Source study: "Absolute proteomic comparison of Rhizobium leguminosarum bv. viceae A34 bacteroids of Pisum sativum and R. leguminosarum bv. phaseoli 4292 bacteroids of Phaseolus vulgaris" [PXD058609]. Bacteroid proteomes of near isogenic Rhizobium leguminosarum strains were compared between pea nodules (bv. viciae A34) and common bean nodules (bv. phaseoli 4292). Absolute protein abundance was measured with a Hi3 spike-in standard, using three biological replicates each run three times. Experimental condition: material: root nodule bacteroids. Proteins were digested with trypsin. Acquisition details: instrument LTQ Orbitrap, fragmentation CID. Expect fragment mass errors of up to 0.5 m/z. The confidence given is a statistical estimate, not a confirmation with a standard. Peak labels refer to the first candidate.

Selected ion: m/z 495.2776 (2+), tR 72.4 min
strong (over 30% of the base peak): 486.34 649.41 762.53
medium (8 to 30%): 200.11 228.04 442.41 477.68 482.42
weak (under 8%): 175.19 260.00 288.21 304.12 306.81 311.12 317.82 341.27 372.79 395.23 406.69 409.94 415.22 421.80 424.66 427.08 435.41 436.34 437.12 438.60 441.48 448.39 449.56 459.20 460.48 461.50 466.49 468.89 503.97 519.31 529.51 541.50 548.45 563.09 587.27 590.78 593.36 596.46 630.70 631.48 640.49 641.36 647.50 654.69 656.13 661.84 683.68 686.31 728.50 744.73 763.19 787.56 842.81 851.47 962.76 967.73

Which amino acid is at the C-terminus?
Arginine, symbol R.

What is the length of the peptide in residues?
The peptide is 8 residues long.

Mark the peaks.
y1 +R (175.19) | y2 +E (304.12) | y3 +M (435.41) | y4 +L (548.45) | y5 +T (649.41) | y6 +L (762.53) | b2 +NI (228.04) | b3 +L (341.27) | b4 +T (442.41) | b6 +LM (686.31) | a2 (200.11) | precursor-H2O++ (486.34)

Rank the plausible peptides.
NILTLMER, 99%

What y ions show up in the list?
y1, y2, y3, y4, y5 and y6.

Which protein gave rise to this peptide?
Beta-D-glucoside glucohydrolase (GGI64_005716, A0A7Z0J1D4, Rhizobium leguminosarum), residues 309 to 316 (other genes whose proteins hold it: 1).

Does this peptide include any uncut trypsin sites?
No site was missed.